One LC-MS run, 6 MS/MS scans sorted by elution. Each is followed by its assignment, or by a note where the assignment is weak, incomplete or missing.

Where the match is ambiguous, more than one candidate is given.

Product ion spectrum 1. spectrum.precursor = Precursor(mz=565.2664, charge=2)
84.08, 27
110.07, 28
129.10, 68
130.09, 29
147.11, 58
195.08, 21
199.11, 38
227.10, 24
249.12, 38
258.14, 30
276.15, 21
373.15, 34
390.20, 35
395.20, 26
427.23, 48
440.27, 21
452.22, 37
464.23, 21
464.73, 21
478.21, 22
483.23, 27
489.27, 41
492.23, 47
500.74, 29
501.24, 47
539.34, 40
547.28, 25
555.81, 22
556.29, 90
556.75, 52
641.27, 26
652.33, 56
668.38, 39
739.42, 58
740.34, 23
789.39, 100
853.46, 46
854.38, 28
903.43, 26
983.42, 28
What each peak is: -
Proposed peptide: unidentified

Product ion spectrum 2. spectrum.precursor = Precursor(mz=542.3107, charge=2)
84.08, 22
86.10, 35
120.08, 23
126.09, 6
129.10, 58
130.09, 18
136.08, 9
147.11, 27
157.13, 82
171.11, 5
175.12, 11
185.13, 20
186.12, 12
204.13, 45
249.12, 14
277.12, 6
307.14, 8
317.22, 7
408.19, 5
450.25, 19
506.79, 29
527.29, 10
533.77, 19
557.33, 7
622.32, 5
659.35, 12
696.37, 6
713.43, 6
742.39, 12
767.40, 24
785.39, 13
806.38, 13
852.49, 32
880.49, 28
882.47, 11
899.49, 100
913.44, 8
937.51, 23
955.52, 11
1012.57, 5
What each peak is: 147.11 y1 +K, 204.13 y2 +G, 317.22 y3 +I, 557.33 y5 +PE[Methyl], 713.43 y6 +R, 899.49 y8 +GE, 450.25 y8^2+, 1012.57 y9 +L, 506.79 y9^2+, 185.13 b2 +AL, 527.29 b5 +GER, 767.40 b7 +PE[Methyl], 880.49 b8 +I, 937.51 b9 +G, 129.10 y1-H2O, 130.09 y1-NH3, 186.12 y2-H2O, 882.47 y8-NH3, 157.13 a2, 852.49 a8, 171.11 internal LG, 84.08 Imm-K-NH3, 86.10 Imm-L/I
Proposed peptide: ALGERPE[Methyl]IGK
Conf.: 90%
Bond coverage: 7 of 9

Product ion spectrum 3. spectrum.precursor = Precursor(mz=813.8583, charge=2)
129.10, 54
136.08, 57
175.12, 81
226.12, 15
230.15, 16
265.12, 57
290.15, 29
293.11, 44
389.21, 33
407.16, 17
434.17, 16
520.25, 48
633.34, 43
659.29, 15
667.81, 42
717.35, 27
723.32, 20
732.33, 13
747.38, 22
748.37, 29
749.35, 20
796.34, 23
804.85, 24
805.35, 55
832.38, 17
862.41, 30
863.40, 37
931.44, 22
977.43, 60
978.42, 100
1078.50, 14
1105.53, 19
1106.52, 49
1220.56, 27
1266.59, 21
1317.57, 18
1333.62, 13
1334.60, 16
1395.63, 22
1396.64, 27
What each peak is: 175.12 y1 +R, 290.15 y2 +D, 389.21 y3 +V, 520.25 y4 +M, 633.34 y5 +I, 748.37 y6 +N[Deamidated], 863.40 y7 +D, 978.42 y8 +D, 1106.52 y9 +K, 1220.56 y10 +N, 1334.60 y11 +N, 667.81 y11^2+, 732.33 y12^2+ +E, 293.11 b2 +YE, 407.16 b3 +N, 1317.57 y11-NH3, 659.29 y11-NH3^2+, 723.32 y12-H2O^2+, 265.12 a2, 804.85 precursor-H2O^2+, 805.35 precursor-NH3^2+, 136.08 Imm-Y
Proposed peptide: YENNKDDN[Deamidated]IMVDR
Conf.: 85%
Other candidates: YENN[Deamidated]KDDNIMVDR [10%]
The site of the modification is ambiguous.
Bond coverage: 12 of 12

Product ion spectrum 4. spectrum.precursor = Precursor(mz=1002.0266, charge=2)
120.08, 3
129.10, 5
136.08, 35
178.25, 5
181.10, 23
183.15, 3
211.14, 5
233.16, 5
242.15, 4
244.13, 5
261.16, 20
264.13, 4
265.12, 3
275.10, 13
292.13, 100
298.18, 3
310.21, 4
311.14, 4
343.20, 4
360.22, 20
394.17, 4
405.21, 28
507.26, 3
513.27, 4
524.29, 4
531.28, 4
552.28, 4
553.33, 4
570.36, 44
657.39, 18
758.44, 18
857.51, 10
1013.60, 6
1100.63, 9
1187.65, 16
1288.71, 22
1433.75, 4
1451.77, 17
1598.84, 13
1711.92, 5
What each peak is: 261.16 y2 +NK, 360.22 y3 +V, 570.36 y5 +PI, 657.39 y6 +S, 758.44 y7 +T, 857.51 y8 +V, 1013.60 y9 +K[Formyl], 1100.63 y10 +S, 1187.65 y11 +S, 1288.71 y12 +T, 1451.77 y13 +Y, 1598.84 y14 +F, 1711.92 y15 +I, 292.13 b2 +YQ, 405.21 b3 +I, 552.28 b4 +F, 129.10 y1-H2O, 244.13 y2-NH3, 343.20 y3-NH3, 553.33 y5-NH3, 1433.75 y13-H2O, 275.10 b2-NH3, 264.13 a2, 524.29 a4, 183.15 internal PI-CO, 211.14 internal PI, 242.15 internal QI, 265.12 internal YT, 298.18 internal SPI, 310.21 internal PIV, 311.14 internal FY, 120.08 Imm-F, 136.08 Imm-Y
Proposed peptide: YQIFYTSSK[Formyl]VTSPIVNK
Conf.: 90%
Bond coverage: 13 of 16

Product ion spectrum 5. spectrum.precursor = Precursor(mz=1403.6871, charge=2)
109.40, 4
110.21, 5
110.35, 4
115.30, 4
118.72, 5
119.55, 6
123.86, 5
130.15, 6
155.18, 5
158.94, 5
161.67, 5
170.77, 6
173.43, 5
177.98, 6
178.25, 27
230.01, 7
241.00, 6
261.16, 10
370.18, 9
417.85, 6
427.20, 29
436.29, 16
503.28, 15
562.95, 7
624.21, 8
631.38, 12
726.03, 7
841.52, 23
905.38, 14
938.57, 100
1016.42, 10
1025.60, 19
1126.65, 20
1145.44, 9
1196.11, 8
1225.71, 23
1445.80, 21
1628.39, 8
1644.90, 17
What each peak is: 261.16 y3 +GGK, 503.28 y5 +LE, 631.38 y6 +K, 841.52 y8 +PL, 938.57 y9 +P, 1025.60 y10 +S, 1126.65 y11 +T, 1225.71 y12 +V, 1445.80 y14 +GY, 1644.90 y16 +AQ, 370.18 b3 +C[Pyro-carbamidomethyl]LI, 427.20 b4 +G, 905.38 b8, 1016.42 b9-NH3, 436.29 internal PPLK
Proposed peptide: C[Pyro-carbamidomethyl]LIGYSNNQEAQGYVTSPPLKLEGGK
Conf.: 70%

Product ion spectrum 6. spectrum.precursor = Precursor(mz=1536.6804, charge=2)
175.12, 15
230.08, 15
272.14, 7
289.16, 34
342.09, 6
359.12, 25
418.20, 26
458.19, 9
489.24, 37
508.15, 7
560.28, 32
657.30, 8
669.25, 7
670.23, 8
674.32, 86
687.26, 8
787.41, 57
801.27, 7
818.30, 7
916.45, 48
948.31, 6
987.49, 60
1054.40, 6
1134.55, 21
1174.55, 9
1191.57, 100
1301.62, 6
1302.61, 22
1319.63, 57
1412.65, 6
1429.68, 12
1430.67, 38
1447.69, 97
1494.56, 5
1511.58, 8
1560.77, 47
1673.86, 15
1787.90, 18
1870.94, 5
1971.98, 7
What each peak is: 175.12 y1 +R, 289.16 y2 +N, 418.20 y3 +E, 489.24 y4 +A, 560.28 y5 +A, 674.32 y6 +N, 787.41 y7 +I, 916.45 y8 +E, 987.49 y9 +A, 1134.55 y10 +F, 1191.57 y11 +G, 1319.63 y12 +Q, 1447.69 y13 +Q, 1560.77 y14 +I, 230.08 b2 +DN, 359.12 b3 +E, 458.19 b4 +V, 687.26 b6 +ND, 818.30 b7 +M, 272.14 y2-NH3, 657.30 y6-NH3, 1174.55 y11-NH3, 1301.62 y12-H2O, 1302.61 y12-NH3, 1429.68 y13-H2O, 1430.67 y13-NH3, 342.09 b3-NH3, 669.25 b6-H2O, 670.23 b6-NH3, 801.27 b7-NH3
Proposed peptide: DNEVNDMMATM[Oxidation]NQIQQGFAEINAAENR via the M+2 peak
Conf.: 50%
Other candidates: DNEVNDMM[Oxidation]ATMNQIQQGFAEINAAENR via the M+2 peak [35%]
The site of the modification is ambiguous.

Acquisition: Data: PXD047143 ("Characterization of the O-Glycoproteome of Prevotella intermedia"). The sample is from Prevotella intermedia ATCC 25611 = DSM 20706. The sample: strain: ATCC 25611. Proteolysis: trypsin. Instrument for these spectra: Orbitrap Fusion Lumos.